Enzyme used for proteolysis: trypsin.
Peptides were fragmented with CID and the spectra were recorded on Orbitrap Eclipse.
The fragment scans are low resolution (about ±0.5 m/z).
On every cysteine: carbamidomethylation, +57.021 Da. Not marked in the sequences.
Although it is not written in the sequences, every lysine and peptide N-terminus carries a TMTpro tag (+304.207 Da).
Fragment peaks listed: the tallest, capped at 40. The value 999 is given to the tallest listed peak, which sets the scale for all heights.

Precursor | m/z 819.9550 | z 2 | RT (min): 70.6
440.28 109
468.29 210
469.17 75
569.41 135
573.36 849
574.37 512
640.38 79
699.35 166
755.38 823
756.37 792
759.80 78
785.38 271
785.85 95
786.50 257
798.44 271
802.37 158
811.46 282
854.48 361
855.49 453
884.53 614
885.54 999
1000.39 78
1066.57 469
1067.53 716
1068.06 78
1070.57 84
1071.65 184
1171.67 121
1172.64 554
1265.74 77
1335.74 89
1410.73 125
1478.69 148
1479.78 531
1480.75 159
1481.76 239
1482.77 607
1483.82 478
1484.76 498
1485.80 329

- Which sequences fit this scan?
  - YTADVPDVVTVR: confident, 99%

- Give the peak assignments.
  440.28 = a1; 468.29 = b1; 469.17 = b1 isotope; 569.41 = b2; 573.36 = y5; 640.38 = b3; 755.38 = b4; 785.38 = y7; 854.48 = b5; 884.53 = y8; 1066.57 = b7; 1070.57 = y10; 1171.67 = y11

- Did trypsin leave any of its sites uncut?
  It has none.

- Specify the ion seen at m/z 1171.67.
  m/z 1171.67 represents y11, namely the last 11 residues (TADVPDVVTVR), charge 1+.